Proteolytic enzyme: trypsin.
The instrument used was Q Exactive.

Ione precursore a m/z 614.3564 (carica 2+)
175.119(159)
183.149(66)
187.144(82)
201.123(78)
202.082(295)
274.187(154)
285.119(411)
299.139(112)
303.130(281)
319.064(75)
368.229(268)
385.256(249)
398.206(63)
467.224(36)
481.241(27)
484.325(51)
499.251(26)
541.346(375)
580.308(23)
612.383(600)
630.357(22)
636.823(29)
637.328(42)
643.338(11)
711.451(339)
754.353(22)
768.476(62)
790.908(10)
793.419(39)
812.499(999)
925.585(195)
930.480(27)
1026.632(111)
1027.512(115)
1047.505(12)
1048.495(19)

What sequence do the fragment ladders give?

The precursor has m/z 614.3564 and charge 2+, which gives a neutral mass of 1226.698 Da.

Take water plus a proton (19.018) as the start and read the y series from the C-terminus:
y1 175.119: +156.101 = R
y3 385.256: +210.137 = a gap consistent with L/I + P
y4 484.325: +99.069 = V
y5 541.346: +57.021 = G
y6 612.383: +71.037 = A
y7 711.451: +99.068 = V
y8 812.499: +101.048 = T
y9 925.585: +113.086 = L/I
y10 1026.632: +101.047 = T
Step from the last y ion to MH+: 201.07 = a gap consistent with N + S

b series read N-terminus first; origin at a proton (1.007):
b2 202.082: +201.075 = a gap consistent with N + S
b3 303.130: +101.048 = T

Sequence with mass gaps: {201.075}TLTVAGV{210.137}R. Mass does not tell L from I, so L stands for either.

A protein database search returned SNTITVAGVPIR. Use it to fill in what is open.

201.075: SN, 201.075 by calculation
210.137: PI, 210.137 by calculation
Peptide mass: 1226.698 Da (calculated).

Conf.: 99%
Fragment assignments: 175.12 is y1, 201.12 is TV internal, 202.08 is b2, 285.12 is b3-H2O, 303.13 is b3, 368.23 is y3-NH3, 385.26 is y3, 398.21 is b4-H2O, 484.33 is y4, 499.25 is b5-H2O, 541.35 is y5, 612.38 is y6, 711.45 is y7, 812.50 is y8, 925.59 is y9, 1026.63 is y10